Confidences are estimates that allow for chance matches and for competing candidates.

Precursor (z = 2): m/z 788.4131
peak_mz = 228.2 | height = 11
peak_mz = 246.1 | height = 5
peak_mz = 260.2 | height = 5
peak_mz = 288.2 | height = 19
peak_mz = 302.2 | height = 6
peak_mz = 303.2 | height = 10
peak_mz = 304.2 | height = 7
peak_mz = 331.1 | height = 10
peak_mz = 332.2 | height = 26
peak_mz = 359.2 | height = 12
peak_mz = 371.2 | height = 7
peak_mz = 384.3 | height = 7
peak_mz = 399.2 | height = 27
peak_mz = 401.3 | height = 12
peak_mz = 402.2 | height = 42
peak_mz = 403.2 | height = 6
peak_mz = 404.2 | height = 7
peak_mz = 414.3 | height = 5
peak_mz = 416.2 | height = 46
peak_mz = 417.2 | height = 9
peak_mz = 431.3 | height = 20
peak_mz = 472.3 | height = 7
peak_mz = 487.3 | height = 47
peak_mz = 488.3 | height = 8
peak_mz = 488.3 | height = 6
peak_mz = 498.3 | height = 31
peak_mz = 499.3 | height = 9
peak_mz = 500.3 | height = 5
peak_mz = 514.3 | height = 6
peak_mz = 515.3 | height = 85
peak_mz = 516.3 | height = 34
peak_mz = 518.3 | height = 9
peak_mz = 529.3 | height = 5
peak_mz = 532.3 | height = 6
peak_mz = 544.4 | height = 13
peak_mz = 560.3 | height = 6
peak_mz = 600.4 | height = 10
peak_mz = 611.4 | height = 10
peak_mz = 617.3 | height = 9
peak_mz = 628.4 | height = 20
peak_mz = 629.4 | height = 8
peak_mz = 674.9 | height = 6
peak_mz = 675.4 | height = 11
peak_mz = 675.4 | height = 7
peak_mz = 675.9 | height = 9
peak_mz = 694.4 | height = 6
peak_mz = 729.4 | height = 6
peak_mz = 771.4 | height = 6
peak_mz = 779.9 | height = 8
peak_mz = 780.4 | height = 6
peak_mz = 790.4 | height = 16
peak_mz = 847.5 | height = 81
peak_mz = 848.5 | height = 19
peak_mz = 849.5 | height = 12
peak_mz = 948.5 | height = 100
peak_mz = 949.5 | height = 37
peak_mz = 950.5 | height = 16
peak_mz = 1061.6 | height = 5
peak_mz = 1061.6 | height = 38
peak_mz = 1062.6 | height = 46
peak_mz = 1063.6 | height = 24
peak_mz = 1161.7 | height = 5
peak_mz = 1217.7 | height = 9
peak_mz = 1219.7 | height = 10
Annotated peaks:
332.2  y3 +NAK
431.3  y4 +V
544.4  y5 +L
675.4  y6 +M
790.4  y7 +D
847.5  y8 +G
948.5  y9 +T
1061.6  y10 +I
1217.7  y12 +GV
674.9  y13++ +M
228.2  b2 +IN
359.2  b3 +M
416.2  b4 +G
515.3  b5 +V
628.4  b6 +I
729.4  b7 +T
414.3  y4-NH3
399.2  b4-NH3
498.3  b5-NH3
611.4  b6-NH3
331.1  a3
487.3  a5
600.4  a6
417.2  b4 isotope
499.3  b5-NH3 isotope
516.3  b5 isotope
629.4  b6 isotope
848.5  y8 isotope
949.5  y9 isotope
Proposed peptides:
- INMGVITGDMLVNAK (prob. 99%)
Mods: none
Calculated mass: 1574.8160 Da
Taxon: Saccharomyces cerevisiae
Order not shown by the fragments: I1-N2, N13-K15

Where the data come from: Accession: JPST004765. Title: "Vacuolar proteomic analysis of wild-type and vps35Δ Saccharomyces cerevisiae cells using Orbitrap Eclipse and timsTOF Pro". The sample under study is from Saccharomyces cerevisiae. Recorded for this sample: strain: BY4741; material: isolated vacuoles; genotype: vps35 deletion; time: stationary phase. Protein cleavage by trypsin. Fragment masses are of low resolution, good to about 0.5 m/z.